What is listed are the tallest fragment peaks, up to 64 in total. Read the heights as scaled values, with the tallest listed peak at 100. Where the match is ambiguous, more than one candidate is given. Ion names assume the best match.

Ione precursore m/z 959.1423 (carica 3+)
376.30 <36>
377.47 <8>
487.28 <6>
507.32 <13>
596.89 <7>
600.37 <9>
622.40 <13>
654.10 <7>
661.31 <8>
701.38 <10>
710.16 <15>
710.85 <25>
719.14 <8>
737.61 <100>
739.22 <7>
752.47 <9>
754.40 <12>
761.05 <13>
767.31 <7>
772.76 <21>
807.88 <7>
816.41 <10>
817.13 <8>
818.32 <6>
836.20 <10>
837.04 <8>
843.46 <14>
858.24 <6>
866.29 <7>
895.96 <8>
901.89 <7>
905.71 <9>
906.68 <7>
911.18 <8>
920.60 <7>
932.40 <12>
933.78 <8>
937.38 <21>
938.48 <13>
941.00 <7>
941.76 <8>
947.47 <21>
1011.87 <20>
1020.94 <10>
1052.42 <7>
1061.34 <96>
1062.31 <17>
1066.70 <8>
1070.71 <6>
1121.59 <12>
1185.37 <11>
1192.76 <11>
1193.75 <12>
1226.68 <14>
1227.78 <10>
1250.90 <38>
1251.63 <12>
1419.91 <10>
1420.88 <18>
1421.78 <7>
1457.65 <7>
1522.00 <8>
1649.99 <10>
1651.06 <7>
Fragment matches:
y1 +K(+229.16)	376.30
y2 +M	507.32
y3 +D	622.40
y4 +D	737.61
y6 +TV	937.38
y7 +E	1066.70
y8 +C(+57.02)	1226.68
y16++	1052.42
y20++	1251.63
b3 +(+229.16)-SGL	487.28
b4 +L	600.37
b5 +T	701.38
b6 +A	772.76
b7 +A	843.46
b9 +DY	1121.59
b10 +A	1192.76
b12 +N(+0.98)L	1420.88
b12++	710.85
b13 +T	1522.00
b14 +Q	1649.99
b15++ +C(+57.02)	905.71
b17++ +ET	1020.94
b20++ +VDD	1185.37
b21++ +M	1250.90
y6-NH3	920.60
b6-H2O	754.40
b13-H2O++	752.47
b14-H2O++	816.41
b18-H2O++	1061.34
y1 iso1	377.47
y6 iso1	938.48
y8 iso1	1227.78
b12 iso1	1421.78
b14 iso1	1651.06
Proposed sequence: (+229.16)-SGLLTAADYAN(+0.98)LTQC(+57.02)ETVDDMK(+229.16) (prob. 70%) / (+229.16)-SGLLTAADYANLTQ(+0.98)C(+57.02)ETVDDMK(+229.16) (prob. 25%)
Source protein: V-type proton ATPase subunit (PAPYR_3653, A0ABQ8UM46) | Precursor neutral mass: 2874.405 Da

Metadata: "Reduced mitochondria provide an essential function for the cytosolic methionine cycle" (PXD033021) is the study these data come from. The material is from Paratrimastix pyriformis. Sample conditions: material: cells; tmt channels: differential centrifugation subcellular fractions (LOPIT). Enzymatic digestion was performed using trypsin. The instrument in this experiment was Orbitrap Fusion; ions were fragmented by CID. MS2 resolution: low (0.5 m/z tolerance).